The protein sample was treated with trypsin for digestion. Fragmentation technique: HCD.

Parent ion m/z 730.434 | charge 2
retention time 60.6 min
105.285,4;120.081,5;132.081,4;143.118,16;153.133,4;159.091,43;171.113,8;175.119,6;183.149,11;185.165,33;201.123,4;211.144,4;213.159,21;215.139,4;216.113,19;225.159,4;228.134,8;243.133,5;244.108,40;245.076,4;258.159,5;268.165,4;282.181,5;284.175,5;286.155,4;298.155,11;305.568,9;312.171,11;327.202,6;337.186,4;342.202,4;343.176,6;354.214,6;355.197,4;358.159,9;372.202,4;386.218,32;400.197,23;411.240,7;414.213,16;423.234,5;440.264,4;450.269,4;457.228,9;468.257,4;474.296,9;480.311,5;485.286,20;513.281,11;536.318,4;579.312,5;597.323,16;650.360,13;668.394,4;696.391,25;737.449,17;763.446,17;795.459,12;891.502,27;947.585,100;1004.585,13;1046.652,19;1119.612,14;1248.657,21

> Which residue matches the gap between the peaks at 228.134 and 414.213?
With a residue mass of 186.079, tryptophan (W) matches the gap of 186.079.

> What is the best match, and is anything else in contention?
GIGWVPIGSLEVVK(+6.02)
ID confidence: 0.99
Close rivals: none in contention

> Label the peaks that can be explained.
143.118: a2 | 153.133: y1 | 159.091: imm. W | 171.113: b2 | 228.134: b3 | 268.165: int. PIG | 342.202: int. LEV | 343.176: int. GWV | 355.197: int. PIGS | 386.218: a4 | 414.213: b4 | 474.296: y9^2 | 480.311: y4 | 485.286: a5 | 513.281: b5 | 597.323: int. PIGSLE | 737.449: y7 | 947.585: y9 | 1046.652: y10